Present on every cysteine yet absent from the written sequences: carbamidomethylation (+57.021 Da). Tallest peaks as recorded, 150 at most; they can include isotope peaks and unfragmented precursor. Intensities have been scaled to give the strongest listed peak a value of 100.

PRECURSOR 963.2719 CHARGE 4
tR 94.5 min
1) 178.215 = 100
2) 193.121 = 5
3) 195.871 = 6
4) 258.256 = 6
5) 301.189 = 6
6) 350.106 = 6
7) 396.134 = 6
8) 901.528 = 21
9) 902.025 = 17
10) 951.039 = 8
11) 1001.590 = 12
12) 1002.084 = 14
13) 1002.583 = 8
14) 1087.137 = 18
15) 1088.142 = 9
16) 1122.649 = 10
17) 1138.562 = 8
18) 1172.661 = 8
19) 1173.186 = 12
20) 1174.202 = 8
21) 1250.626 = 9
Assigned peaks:
- y16++, 901.528
- y16++ isotope, 902.025
- y18++ isotope, 1002.084
- y18++, 1001.590
- y18++ 2nd isotope, 1002.583
- y17++, 951.039
- y22++, 1172.661
Best candidate: SMGNLLEK(gg)ENYLTAGLTVGQVRPLVPLQPVTQNR, 60%; alternatively something else, 40%
Neutral mass: 3849.058 Da

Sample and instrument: Species sampled: Homo sapiens. The sample: strain: HEK293T; material: cells; extract: K-ε-GG ubiquitin remnant peptide enrichment. The sample was digested using trypsin. Spectra from Orbitrap Fusion Lumos, fragmentation method HCD.